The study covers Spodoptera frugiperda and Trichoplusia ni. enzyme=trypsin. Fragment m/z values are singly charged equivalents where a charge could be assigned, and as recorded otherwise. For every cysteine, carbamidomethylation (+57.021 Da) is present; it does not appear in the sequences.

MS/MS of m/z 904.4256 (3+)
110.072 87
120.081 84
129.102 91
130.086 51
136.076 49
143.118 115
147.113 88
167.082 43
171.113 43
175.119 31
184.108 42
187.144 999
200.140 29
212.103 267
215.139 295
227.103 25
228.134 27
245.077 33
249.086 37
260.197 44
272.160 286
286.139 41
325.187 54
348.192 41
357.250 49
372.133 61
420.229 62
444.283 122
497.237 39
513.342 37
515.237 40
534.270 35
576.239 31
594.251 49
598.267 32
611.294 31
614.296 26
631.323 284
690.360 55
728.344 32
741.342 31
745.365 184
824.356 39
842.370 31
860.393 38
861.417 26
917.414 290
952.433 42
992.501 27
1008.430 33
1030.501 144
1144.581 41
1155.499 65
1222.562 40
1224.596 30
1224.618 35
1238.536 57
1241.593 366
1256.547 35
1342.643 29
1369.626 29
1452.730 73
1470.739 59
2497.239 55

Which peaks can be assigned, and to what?
147.113  y1
260.197  y2
420.229  y3
534.270  y4
631.323  y5
745.365  y6
860.393  y7
917.414  y8
1030.501  y9
1241.593  y11
1342.643  y12
215.139  b2
272.160  b3
1222.562  b11
1369.626  b12
129.102  y1-H2O
130.086  y1-NH3
614.296  y5-NH3
728.344  y6-NH3
1155.499  y20-NH3^2+
187.144  a2
143.118  int(LG-CO)
171.113  int(LG)
184.108  int(PN-CO)
200.140  int(NL-CO)
212.103  int(PN)
227.103  int(EP)
228.134  int(NL)
245.077  int(DE)
286.139  int(GID)
325.187  int(PNL)
372.133  int(PNC)
497.237  int(PNLGD)
594.251  int(PEHTE)
110.072  imm(H)
120.081  imm(F)

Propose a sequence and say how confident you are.
TLGIDEPEHTEFTPNLGDNPNCIK [99%]

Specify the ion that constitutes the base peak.
The ion a2 accounts for m/z 187.144: the first 2 residues (TL), charge 1+, minus CO.